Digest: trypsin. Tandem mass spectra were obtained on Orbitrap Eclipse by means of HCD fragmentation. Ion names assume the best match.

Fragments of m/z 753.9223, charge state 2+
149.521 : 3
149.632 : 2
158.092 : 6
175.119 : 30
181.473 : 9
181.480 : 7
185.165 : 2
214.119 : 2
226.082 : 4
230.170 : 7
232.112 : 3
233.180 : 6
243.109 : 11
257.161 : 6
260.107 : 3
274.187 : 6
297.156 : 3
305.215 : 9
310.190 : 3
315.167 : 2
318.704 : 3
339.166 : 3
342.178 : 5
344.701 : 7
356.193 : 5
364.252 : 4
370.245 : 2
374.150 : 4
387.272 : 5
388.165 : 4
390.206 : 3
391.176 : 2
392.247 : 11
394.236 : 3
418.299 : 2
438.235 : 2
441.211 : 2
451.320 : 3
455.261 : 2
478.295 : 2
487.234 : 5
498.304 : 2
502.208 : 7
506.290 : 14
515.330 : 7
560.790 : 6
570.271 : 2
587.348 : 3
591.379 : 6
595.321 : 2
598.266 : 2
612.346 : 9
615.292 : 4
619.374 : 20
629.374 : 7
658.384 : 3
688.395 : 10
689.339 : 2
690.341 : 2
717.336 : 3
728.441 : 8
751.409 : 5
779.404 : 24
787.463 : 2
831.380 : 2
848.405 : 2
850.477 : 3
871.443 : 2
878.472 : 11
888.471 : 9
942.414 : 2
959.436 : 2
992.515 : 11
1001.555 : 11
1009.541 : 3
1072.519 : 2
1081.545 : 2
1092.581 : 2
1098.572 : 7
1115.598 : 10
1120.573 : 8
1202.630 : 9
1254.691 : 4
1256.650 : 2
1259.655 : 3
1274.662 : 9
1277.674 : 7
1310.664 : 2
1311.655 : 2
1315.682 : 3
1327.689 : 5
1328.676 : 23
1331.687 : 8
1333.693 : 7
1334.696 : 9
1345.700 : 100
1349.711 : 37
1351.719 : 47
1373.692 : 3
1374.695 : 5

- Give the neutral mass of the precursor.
  Neutral mass: 1505.830 Da; formula: (m/z − 1.00728) × 2.

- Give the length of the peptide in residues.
  A total of 10 residues.

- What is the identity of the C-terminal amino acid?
  Arginine, i.e. R.

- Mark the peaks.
  158.092 y1-NH3, 175.119 y1, 257.161 y2-NH3, 274.187 y2, 305.215 tag ion, 342.178 internal-VNQ, 356.193 internal-NQI, 364.252 a1, 370.245 y3-NH3, 374.150 internal-C[Carbamidomethyl]VN, 387.272 y3, 388.165 internal-NLC[Carbamidomethyl], 392.247 b1, 455.261 internal-VNQI, 478.295 a2, 487.234 internal-NLC[Carbamidomethyl]V, 498.304 y4-NH3, 502.208 internal-C[Carbamidomethyl]VNQ, 506.290 b2, 515.330 y4, 591.379 a3, 612.346 y5-NH3, 619.374 b3, 629.374 y5, 728.441 y6, 751.409 a4, 779.404 b4, 850.477 a5, 871.443 y7-NH3, 878.472 b5, 888.471 y7, 992.515 b6, 1001.555 y8, 1092.581 a7, 1098.572 y9-NH3, 1115.598 y9, 1120.573 b7

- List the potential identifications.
  [TMTpro]-SNLC[Carbamidomethyl]VNQIVR
Conf.: almost certain, 99%

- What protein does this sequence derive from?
  Isovaleryl-CoA dehydrogenase, mitochondrial (Ivd, Q9JHI5, Mus musculus), residues 131 to 140.

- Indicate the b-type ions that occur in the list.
  b1, b2, b3, b4, b5, b6 and b7.

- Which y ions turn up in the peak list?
  y1, y2, y3, y4, y5, y6, y7, y8 and y9.

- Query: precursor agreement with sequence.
  The deviation from the calculated m/z of 753.9227 is -0.6 ppm.